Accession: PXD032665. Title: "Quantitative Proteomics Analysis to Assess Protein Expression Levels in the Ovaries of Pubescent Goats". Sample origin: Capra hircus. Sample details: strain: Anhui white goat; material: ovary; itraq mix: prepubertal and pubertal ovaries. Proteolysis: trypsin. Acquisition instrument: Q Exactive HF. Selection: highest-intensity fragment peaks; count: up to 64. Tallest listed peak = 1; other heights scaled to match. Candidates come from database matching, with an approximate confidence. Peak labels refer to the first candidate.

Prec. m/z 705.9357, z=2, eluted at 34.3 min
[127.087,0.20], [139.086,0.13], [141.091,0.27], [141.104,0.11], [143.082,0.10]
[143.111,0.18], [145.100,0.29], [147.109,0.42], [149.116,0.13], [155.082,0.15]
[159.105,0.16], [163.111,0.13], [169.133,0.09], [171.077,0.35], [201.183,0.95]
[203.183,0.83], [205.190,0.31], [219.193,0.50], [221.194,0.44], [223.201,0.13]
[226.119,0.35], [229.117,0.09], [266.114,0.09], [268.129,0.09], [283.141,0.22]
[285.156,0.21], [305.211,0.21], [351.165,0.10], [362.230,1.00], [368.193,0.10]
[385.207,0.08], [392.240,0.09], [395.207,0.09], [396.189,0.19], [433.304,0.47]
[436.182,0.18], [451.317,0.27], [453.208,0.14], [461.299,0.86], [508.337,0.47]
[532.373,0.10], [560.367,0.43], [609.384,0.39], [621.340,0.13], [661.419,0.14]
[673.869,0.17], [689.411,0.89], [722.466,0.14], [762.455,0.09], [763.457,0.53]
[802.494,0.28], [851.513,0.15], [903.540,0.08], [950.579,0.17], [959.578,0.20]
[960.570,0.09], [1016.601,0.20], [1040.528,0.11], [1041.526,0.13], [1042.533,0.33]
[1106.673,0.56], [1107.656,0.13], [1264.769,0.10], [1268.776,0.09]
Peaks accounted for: 451.317 -> y1 +K(+304.21), 508.337 -> y2 +G, 609.384 -> y3 +T, 722.466 -> y4 +I, 851.513 -> y5 +E, 950.579 -> y6 +V, 362.230 -> b1 +(+304.21)-G, 461.299 -> b2 +V, 560.367 -> b3 +V, 689.411 -> b4 +E, 802.494 -> b5 +I, 903.540 -> b6 +T, 960.570 -> b7 +G, 433.304 -> a2, 532.373 -> a3, 661.419 -> a4, 305.211 -> tag ion
ID: (+304.21)-GVVEITGK(+304.21) (99%)
Formula: C49[13C]14H111N15[15N]2O18; Precursor mass error: -9.6 ppm; Cleavages seen: 7 of 7; Observed mass: 1409.857 Da; Cleavage: one end was not made by the enzyme